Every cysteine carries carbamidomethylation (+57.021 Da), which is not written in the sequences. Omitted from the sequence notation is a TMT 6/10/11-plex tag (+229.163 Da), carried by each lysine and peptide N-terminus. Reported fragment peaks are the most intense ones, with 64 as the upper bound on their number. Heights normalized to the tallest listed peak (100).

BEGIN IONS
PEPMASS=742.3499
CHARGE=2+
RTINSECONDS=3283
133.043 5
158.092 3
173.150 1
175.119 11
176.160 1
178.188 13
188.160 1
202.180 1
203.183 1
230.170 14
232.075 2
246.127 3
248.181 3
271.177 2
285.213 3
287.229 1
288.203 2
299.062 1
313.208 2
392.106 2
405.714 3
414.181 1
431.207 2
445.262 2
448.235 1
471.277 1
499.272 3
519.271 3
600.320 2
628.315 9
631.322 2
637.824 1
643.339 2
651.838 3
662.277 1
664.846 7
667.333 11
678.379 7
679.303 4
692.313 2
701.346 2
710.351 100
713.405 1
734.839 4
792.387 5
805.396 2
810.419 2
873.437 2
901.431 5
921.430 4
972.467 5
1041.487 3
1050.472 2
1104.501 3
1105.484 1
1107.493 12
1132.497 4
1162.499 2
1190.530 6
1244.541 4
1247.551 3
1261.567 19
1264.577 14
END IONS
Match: M(ox)GEEICACIR
Certainty: almost certain, 99%
Modified residues: oxidation on M1; Precursor error: +1.4 ppm; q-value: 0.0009; Measured neutral mass: 1482.685 Da; Residues the ladder does not order: none
Peak identities:
- 133.04: Imm-C(cam)
- 158.09: y1-NH3
- 175.12: y1
- 230.17: cleaved tag
- 271.18: y2-NH3
- 288.20: y2
- 431.21: y3-NH3
- 448.24: y3
- 499.27: b3-CH4SO
- 519.27: y4
- 628.32: b4-CH4SO
- 662.28: y5-NH3
- 679.30: y5
- 692.31: b4
- 710.35: p-CH4SO 2+
- 792.39: y6
- 805.40: b5
- 901.43: b6-CH4SO
- 921.43: y7
- 972.47: b7-CH4SO
- 1050.47: y8
- 1107.49: y9
- 1132.50: b8-CH4SO

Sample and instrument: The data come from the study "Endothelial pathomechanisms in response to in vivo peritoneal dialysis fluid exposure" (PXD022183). The biological source of the sample is Homo sapiens. The proteins underwent trypsin digestion. The mass spectrometer used was Q Exactive, with HCD as the fragmentation method.